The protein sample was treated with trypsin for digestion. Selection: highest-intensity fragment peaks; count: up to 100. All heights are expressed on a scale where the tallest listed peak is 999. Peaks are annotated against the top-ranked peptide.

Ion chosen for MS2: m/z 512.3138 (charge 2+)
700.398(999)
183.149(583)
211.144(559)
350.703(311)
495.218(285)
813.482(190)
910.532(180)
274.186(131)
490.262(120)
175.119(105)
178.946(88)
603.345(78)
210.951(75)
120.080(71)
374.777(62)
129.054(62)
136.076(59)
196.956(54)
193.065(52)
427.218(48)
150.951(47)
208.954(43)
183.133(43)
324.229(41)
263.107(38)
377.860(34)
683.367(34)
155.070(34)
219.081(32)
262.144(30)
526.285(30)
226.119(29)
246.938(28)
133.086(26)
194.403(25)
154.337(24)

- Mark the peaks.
  175.119 -> y_1 +R | 274.186 -> y_2 +V | 490.262 -> y_4 +SE | 603.345 -> y_5 +I | 700.398 -> y_6 +P | 350.703 -> y_6 2+ | 813.482 -> y_7 +L | 910.532 -> y_8 +P | 211.144 -> b_2 +IP | 324.229 -> b_3 +L | 683.367 -> y_6-NH3 | 183.149 -> a_2 | 427.218 -> internal PISE | 526.285 -> internal PISEV

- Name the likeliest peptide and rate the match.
  IPLPISEVR
Confidence in the match: 99%

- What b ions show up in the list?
  b2 and b3.

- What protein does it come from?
  Transcription elongation factor SPT5 (PTSG_12984, F2UPD0, Salpingoeca rosetta), residues 509 to 517.